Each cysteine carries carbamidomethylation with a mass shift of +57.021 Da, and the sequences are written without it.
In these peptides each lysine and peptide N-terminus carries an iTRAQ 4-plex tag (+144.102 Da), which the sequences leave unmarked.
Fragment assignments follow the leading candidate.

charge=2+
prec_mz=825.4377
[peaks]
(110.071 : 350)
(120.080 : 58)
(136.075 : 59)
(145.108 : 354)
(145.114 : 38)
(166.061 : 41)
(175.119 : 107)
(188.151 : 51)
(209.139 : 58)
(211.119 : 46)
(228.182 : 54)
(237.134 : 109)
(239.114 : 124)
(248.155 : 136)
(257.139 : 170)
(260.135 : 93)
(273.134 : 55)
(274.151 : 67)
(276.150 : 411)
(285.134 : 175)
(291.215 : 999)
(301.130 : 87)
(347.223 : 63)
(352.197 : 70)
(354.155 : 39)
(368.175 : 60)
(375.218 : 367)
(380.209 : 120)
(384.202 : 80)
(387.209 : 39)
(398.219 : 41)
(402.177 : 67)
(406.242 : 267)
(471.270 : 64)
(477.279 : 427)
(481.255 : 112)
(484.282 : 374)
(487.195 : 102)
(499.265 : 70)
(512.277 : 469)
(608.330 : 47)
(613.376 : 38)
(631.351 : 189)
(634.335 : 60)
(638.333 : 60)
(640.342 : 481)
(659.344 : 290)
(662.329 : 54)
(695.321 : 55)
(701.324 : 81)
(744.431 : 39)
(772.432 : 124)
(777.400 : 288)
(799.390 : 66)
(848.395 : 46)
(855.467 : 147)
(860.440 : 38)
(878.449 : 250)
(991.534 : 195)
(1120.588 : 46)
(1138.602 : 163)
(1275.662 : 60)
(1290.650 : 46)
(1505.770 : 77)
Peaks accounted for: 291.215: y1; 406.242: y2; 477.279: y3; 640.342: y4; 777.400: y5; 878.449: y6; 991.534: y7; 1138.602: y8; 1275.662: y9; 638.333: y9++; 276.150: b1; 375.218: b2; 512.277: b3; 659.344: b4; 772.432: b5; 860.440: y6-H2O; 1120.588: y8-H2O; 855.467: b6-H2O; 248.155: a1; 347.223: a2; 484.282: a3; 631.351: a4; 744.431: a5; 209.139: internal-VH-CO; 211.119: internal-TH-CO; 237.134: internal-VH; 239.114: internal-TH; 257.139: internal-HF-CO; 273.134: internal-HY-CO; 285.134: internal-HF; 301.130: internal-HY; 352.197: internal-LTH; 384.202: internal-VHF; 398.219: internal-HFL; 402.177: internal-THY; 487.195: internal-HYAD; 499.265: internal-HFLT; 110.071: imm(H); 120.080: imm(F); 136.075: imm(Y); 145.108: intact tag
Candidate sequences:
1) MVHFLTHYADK, probability 0.99
Calculated mass: 1648.8639 Da; Precursor error: -1.9 ppm; Cleavages seen: 10 of 10; Taxon: Mus musculus; Observed mass: 1648.861 Da; Order not fixed by the main ion series: none

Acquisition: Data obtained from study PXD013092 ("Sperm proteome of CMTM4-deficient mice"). Source organism: Mus musculus. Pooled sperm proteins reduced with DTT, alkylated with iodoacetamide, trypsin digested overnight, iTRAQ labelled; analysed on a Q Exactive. Sample details: material: sperm; itraq mix: Cmtm4 knockout and wild type. Proteins were digested with trypsin. Acquired on Q Exactive.